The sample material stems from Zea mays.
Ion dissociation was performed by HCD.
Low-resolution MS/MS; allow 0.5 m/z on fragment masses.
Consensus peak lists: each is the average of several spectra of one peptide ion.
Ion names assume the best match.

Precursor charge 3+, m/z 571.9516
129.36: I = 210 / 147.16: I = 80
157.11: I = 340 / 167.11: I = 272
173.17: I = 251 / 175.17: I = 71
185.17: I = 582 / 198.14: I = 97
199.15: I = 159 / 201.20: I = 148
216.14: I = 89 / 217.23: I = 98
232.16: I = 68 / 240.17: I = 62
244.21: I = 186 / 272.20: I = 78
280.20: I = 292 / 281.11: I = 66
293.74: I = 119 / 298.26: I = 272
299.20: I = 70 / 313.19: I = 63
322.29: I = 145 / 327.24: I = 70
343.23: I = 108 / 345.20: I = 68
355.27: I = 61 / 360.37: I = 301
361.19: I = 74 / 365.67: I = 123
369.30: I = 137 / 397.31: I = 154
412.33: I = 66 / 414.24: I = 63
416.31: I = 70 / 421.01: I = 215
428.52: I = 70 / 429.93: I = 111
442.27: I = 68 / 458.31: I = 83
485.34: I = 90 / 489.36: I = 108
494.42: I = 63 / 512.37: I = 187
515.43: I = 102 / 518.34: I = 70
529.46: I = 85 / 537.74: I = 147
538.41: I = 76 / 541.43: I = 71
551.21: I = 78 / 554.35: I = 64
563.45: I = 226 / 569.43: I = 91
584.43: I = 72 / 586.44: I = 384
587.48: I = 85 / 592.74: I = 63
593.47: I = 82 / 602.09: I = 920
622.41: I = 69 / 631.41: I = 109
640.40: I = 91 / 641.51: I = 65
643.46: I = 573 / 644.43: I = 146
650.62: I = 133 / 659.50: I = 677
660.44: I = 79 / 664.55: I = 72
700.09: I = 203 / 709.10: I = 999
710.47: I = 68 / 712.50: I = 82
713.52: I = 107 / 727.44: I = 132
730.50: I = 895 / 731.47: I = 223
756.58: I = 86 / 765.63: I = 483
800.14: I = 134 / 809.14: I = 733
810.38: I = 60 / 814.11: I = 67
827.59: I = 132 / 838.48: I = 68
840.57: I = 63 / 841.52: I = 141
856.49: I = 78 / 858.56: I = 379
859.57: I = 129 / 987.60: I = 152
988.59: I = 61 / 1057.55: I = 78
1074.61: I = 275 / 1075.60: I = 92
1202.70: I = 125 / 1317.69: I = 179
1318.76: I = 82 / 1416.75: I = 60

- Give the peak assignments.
  147.16 (y1 +K) | 360.37 (y3 +GR) | 489.36 (y4 +E) | 586.44 (y5 +P) | 293.74 (y5 2+) | 643.46 (y6 +G) | 322.29 (y6 2+) | 730.50 (y7 +S) | 858.56 (y8 +Q) | 429.93 (y8 2+) | 987.60 (y9 +E) | 1074.61 (y10 +S) | 537.74 (y10 2+) | 1202.70 (y12 +GA) | 602.09 (y12 2+) | 1317.69 (y13 +D) | 659.50 (y13 2+) | 1416.75 (y14 +V) | 709.10 (y14 2+) | 765.63 (y15 2+ +I) | 809.14 (y16 2+ +S) | 185.17 (b2 +PS) | 298.26 (b3 +I) | 397.31 (b4 +V) | 512.37 (b5 +D) | 569.43 (b6 +G) | 640.40 (b7 +A) | 727.44 (b8 +S) | 856.49 (b9 +E) | 712.50 (y7-H2O) | 713.52 (y7-NH3) | 840.57 (y8-H2O) | 841.52 (y8-NH3) | 421.01 (y8-H2O 2+) | 485.34 (y9-H2O 2+) | 1057.55 (y10-NH3) | 700.09 (y14-H2O 2+) | 756.58 (y15-H2O 2+) | 800.14 (y16-H2O 2+) | 167.11 (b2-H2O) | 280.20 (b3-H2O) | 622.41 (b7-H2O) | 355.27 (b8-H2O 2+) | 838.48 (b9-H2O) | 157.11 (a2) | 369.30 (a4) | 541.43 (a6) | 361.19 (y3 13C) | 587.48 (y5 13C) | 644.43 (y6 13C) | 731.47 (y7 13C) | 859.57 (y8 13C) | 988.59 (y9 13C) | 1075.60 (y10 13C) | 1318.76 (y13 13C)

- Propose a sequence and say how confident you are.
  PSIVDGASEQSGPEGRK
Posterior probability: 0.99

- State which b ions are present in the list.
  b2, b3, b4, b5, b6, b7, b8 and b9.

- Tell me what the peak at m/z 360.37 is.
  At m/z 360.37: y3, corresponding to the last 3 residues (GRK), charge 1+.

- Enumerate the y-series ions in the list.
  y1, y3, y4, y5, y6, y7, y8, y9, y10, y12, y13, y14, y15 and y16.